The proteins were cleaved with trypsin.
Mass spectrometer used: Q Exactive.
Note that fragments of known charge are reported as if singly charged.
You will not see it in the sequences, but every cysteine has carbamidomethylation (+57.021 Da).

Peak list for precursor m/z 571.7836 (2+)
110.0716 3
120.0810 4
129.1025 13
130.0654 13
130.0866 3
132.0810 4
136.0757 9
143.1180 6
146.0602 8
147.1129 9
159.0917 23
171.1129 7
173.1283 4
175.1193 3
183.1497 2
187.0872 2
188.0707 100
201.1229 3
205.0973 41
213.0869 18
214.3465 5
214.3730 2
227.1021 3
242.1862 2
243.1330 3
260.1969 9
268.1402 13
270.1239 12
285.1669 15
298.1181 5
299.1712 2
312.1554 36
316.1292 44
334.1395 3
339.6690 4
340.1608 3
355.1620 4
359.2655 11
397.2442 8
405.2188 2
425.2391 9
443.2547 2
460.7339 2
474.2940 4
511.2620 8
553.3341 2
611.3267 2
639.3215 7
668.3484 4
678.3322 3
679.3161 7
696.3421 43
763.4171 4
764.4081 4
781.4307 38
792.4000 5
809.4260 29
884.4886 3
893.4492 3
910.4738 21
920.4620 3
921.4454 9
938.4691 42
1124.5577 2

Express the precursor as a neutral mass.
1141.553 Da, where the mass equals 2 times (m/z − 1.00728).

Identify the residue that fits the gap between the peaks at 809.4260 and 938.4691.
The distance between the peaks is 129.0431, which fits the residue mass of glutamate (E), 129.0426.

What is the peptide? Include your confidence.
QRPEQGLEW
Conf.: 99%
Other contenders: none

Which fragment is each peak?
143.1180: int(GL-CO), 159.0917: W immonium, 171.1129: int(GL), 187.0872: y1-H2O, 205.0973: y1, 227.1021: int(PE), 243.1330: int(LE), 268.1402: b2-NH3, 285.1669: b2, 299.1712: int(QGL), 316.1292: y2-H2O, 334.1395: y2, 339.6690: b6-H2O++, 340.1608: b6-NH3++, 355.1620: int(PEQ), 405.2188: b7++, 460.7339: b8-H2O++, 511.2620: b4, 611.3267: a5, 639.3215: b5, 668.3484: a6, 678.3322: b6-H2O, 679.3161: b6-NH3, 696.3421: b6, 781.4307: a7, 792.4000: b7-NH3, 809.4260: b7, 910.4738: a8, 920.4620: b8-H2O, 921.4454: b8-NH3, 938.4691: b8

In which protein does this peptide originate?
VDJ complex (A0NA69), residues 58 to 66 (shared; other genes: 73).

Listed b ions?
b2, b4, b5, b6, b7 and b8.

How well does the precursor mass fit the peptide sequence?
The calculated m/z is 571.7831, so the error is +0.9 ppm.